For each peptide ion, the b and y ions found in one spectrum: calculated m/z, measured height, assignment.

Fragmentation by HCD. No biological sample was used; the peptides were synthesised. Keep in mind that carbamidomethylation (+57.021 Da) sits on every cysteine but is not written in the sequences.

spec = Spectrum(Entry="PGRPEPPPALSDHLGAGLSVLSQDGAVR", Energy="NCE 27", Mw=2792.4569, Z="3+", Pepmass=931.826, ions=[
    (175.119, 31, "y1"),
    (311.183, 27, "b3"),
    (402.246, 61, "y4"),
    (450.240, 7, "b9^2"),
    (517.273, 10, "y5"),
    (537.278, 39, "b5"),
    (607.812, 18, "b12^2"),
    (634.331, 8, "b6"),
    (645.331, 11, "y6"),
    (676.341, 100, "b13^2"),
    (732.363, 36, "y7"),
    (732.883, 81, "b14^2"),
    (761.394, 43, "b15^2"),
    (790.431, 31, "y16^2"),
    (796.913, 59, "b16^2"),
    (825.423, 39, "b17^2"),
    (845.448, 43, "y8"),
    (881.965, 33, "b18^2"),
    (891.461, 11, "y18^2"),
    (899.473, 14, "b9"),
    (925.481, 23, "b19^2"),
    (944.516, 21, "y9"),
    (975.016, 21, "b20^2"),
    (1012.557, 15, "b10"),
    (1031.548, 76, "y10"),
    (1031.558, 76, "b21^2"),
    (1032.048, 31, "y21^2"),
    (1099.589, 11, "b11"),
    (1129.100, 10, "y23^2"),
    (1144.632, 12, "y11"),
    (1201.654, 38, "y12"),
    (1214.616, 51, "b12"),
    (1272.691, 16, "y13"),
    (1329.712, 80, "y14"),
    (1442.796, 23, "y15")
])

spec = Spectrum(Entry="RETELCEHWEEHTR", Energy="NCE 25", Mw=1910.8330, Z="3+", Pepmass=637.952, ions=[
    (175.119, 9, "y1"),
    (413.226, 12, "y3"),
    (429.199, 13, "y6^2"),
    (497.728, 27, "y7^2"),
    (516.241, 10, "b4"),
    (528.232, 86, "b8^2"),
    (542.268, 25, "y4"),
    (621.272, 66, "b9^2"),
    (629.325, 100, "b5"),
    (671.311, 49, "y5"),
    (685.793, 12, "b10^2"),
    (698.807, 9, "y10^2"),
    (750.315, 24, "b11^2"),
    (818.844, 10, "b12^2"),
    (857.390, 63, "y6"),
    (869.368, 11, "b13^2"),
    (878.373, 11, "y13^2"),
    (918.399, 34, "b7")
])

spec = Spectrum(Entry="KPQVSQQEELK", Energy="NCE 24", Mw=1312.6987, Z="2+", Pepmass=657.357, ions=[
    (147.113, 17, "y1"),
    (226.155, 22, "b2"),
    (260.197, 41, "y2"),
    (354.214, 5, "b3"),
    (389.239, 8, "y3"),
    (453.282, 11, "b4"),
    (463.241, 2, "b8^2"),
    (518.282, 3, "y4"),
    (527.762, 13, "b9^2"),
    (584.304, 6, "b10^2"),
    (593.309, 100, "y10^2"),
    (646.341, 4, "y5"),
    (668.373, 3, "b6"),
    (774.399, 2, "y6"),
    (796.431, 3, "b7"),
    (861.431, 17, "y7"),
    (925.474, 8, "b8"),
    (960.500, 9, "y8"),
    (1054.516, 31, "b9"),
    (1088.558, 16, "y9"),
    (1167.600, 17, "b10"),
    (1185.611, 15, "y10")
])

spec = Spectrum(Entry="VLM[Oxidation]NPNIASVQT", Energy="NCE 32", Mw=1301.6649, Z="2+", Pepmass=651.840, ions=[
    (120.066, 42, "y1"),
    (213.160, 38, "b2"),
    (248.124, 100, "y2"),
    (347.193, 9, "y3"),
    (360.195, 38, "b3"),
    (474.238, 54, "b4"),
    (505.262, 9, "y5"),
    (685.334, 85, "b6"),
    (798.418, 85, "b7"),
    (829.441, 7, "y8"),
    (869.455, 43, "b8"),
    (956.487, 32, "b9"),
    (1055.555, 8, "b10")
])